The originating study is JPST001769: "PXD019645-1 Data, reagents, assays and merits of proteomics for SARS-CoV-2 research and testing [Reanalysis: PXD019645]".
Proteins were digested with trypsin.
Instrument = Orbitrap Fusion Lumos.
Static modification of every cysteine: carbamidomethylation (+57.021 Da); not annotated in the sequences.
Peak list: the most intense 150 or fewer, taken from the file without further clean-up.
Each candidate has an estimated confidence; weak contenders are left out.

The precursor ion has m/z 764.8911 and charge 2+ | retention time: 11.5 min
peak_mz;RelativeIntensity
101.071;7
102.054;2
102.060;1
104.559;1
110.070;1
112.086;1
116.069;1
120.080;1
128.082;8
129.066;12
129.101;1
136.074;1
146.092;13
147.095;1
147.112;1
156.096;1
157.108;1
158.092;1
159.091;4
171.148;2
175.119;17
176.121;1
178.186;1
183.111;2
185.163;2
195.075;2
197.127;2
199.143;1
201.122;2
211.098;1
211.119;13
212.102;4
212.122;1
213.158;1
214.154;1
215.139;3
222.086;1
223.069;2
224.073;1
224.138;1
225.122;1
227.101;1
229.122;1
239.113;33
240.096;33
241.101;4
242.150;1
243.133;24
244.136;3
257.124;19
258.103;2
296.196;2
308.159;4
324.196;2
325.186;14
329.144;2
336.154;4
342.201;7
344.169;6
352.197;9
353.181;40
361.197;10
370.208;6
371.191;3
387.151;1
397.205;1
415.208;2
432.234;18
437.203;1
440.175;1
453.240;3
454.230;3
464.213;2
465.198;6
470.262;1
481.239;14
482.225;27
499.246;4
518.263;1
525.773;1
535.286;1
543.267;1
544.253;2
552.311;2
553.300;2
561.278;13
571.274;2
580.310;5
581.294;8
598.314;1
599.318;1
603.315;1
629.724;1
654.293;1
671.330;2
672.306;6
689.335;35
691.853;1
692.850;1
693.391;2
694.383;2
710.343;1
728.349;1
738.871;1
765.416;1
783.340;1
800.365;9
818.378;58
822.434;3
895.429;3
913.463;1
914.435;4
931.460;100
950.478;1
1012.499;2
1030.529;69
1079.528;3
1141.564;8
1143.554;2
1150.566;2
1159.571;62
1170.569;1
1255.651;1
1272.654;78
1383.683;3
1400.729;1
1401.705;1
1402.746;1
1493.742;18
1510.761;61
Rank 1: QQLEVLEQEAWR
ID confidence: very strong, 99%
Close rivals: none
PTMs: none
Molecular formula: C67H105N19O22
Theoretical neutral mass: 1527.7682 Da
Precursor mass error: -0.3 ppm
Neutral mass: 1527.768 Da
Annotated peaks: 101.071 is a1, 102.054 is imm. E, 112.086 is imm. R-NH3, 157.108 is y1-H2O, 158.092 is y1-NH3, 159.091 is imm. W, 175.119 is y1, 176.121 is y1 M+1, 185.163 is VL-CO internal, 213.158 is VL internal, 214.154 is QL-CO internal, 215.139 is LE-CO internal, 225.122 is LE-H2O internal, 239.113 is b2-H2O, 240.096 is b2-NH3, 241.101 is b2-NH3 M+1, 242.150 is QL internal, 243.133 is LE internal, 244.136 is LE internal M+1, 257.124 is b2, 329.144 is QEA internal, 342.201 is LEV internal, 344.169 is y2-NH3, 352.197 is b3-H2O, 353.181 is b3-NH3, 361.197 is y2, 370.208 is b3, 371.191 is QLE internal, 387.151 is EQE internal, 415.208 is y3-NH3, 432.234 is y3, 470.262 is QLEV internal, 481.239 is b4-H2O, 482.225 is b4-NH3, 499.246 is b4, 543.267 is y4-H2O, 544.253 is y4-NH3, 561.278 is y4, 580.310 is b5-H2O, 581.294 is b5-NH3, 598.314 is b5, 671.330 is y5-H2O, 672.306 is y5-NH3, 689.335 is y5, 691.853 is y11-H2O^2, 693.391 is b6-H2O, 800.365 is y6-H2O, 818.378 is y6, 822.434 is b7-H2O, 914.435 is y7-NH3, 931.460 is y7, 1030.529 is y8, 1079.528 is b9-H2O, 1141.564 is y9-H2O, 1150.566 is b10-H2O, 1159.571 is y9, 1272.654 is y10, 1383.683 is y11-NH3